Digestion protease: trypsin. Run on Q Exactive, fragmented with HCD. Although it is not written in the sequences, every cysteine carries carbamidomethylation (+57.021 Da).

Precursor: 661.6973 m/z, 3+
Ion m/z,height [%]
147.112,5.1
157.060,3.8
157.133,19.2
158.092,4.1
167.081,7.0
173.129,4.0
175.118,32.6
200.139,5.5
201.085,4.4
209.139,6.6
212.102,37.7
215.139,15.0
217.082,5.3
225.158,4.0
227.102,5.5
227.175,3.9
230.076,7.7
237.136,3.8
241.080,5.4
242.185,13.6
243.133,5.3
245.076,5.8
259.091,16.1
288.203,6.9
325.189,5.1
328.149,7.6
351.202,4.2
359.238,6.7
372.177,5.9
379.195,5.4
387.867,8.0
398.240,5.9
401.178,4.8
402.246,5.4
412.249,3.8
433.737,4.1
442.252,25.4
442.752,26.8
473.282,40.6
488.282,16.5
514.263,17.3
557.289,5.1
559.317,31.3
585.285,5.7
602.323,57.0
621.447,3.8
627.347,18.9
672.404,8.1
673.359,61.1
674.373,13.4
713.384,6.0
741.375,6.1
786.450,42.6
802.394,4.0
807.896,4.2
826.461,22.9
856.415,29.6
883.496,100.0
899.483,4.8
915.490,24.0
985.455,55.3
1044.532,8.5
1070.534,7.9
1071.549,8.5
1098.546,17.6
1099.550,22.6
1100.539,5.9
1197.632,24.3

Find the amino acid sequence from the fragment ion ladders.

With m/z 661.6973 and charge 3+, the precursor has a neutral mass of 1982.070 Da.

y ladder (C-terminus first), start = water + proton (19.018):
y1 175.118: +156.100 = R
y2 288.203: +113.085 = L/I
y3 402.246: +114.043 = N
y4 473.282: +71.036 = A
y5 602.323: +129.041 = E
y6 673.359: +71.036 = A
y7 786.450: +113.091 = L/I
y8 915.490: +129.040 = E
y9 1044.532: +129.042 = E
End of the y ladder to MH+: 938.55 = an open gap

Stepping through the b ions from the N-terminus, beginning from a proton (1.007):
b2 242.185: +241.178 = a gap that fits K + L/I (order open)
b? 713.384: +471.199 = an open gap
b? 826.461: +113.077 = L/I
b? 1197.632: +371.171 = an open gap

b 826.461 plus y 1044.532 differs from the neutral mass plus two protons by 113.09 = L/I

These steps get as far as (241.178 Da)(471.199 Da)LLEELAEANLR, leaving the gaps open. Each L may be isoleucine.

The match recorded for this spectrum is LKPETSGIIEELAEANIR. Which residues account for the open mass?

Gap 241.178 -> LK (241.179)
Gap 471.199 -> PETSG (471.197)
Total: 1982.068 Da calculated, 1982.070 Da from the precursor.

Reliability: 99%
Identified fragments: 158.092 y1-NH3, 175.118 y1, 225.158 b2-NH3, 242.185 b2, 288.203 y2, 328.149 internal-PET, 372.177 internal-IEE, 402.246 y3, 473.282 y4, 514.263 y9-NH3(2+), 585.285 internal-PETSGI, 602.323 y5, 627.347 y11-NH3(2+), 673.359 y6, 713.384 b7, 786.450 y7, 826.461 b8, 915.490 y8, 1044.532 y9, 1197.632 b11